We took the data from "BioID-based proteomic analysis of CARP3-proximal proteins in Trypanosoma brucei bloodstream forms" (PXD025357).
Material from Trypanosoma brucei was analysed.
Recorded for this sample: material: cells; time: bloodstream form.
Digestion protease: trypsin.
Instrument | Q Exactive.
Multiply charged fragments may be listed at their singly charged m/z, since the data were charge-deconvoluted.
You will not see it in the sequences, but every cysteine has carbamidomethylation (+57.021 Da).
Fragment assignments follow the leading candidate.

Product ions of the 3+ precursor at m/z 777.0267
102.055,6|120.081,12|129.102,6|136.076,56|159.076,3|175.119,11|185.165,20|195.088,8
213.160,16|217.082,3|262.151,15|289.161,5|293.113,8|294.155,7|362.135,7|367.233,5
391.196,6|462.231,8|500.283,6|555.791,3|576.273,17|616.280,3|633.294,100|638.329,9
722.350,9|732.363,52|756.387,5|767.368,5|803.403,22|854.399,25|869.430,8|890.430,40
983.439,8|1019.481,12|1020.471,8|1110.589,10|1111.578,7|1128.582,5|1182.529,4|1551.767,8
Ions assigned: {"y1 +R": 175.119, "y2 +N": 289.161, "y5 +SYV": 638.329, "y6 +E": 767.368, "y7 +S": 854.399, "y8 +E": 983.439, "b2 +GH": 195.088, "b3 +V": 294.155, "b7": 722.350, "b8 +F": 869.430, "FLSN internal": 462.231, "imm(E)": 102.055, "imm(F)": 120.081, "imm(Y)": 136.076}
Candidate sequences:
1) GHVPTTEFLSNYESESYVNR (near certain, 99%)
Formula: C102H149N27O36 | Precursor mass error: -3.3 ppm | Protein match: Acetyl-CoA carboxylase, putative (Tb08.10K10.720, Q57YR7) | Residues: 569-588 | Precursor neutral mass: 2328.058 Da | Order taken from the database: G1-H2, P4-E7, L9-Y12, S16-V18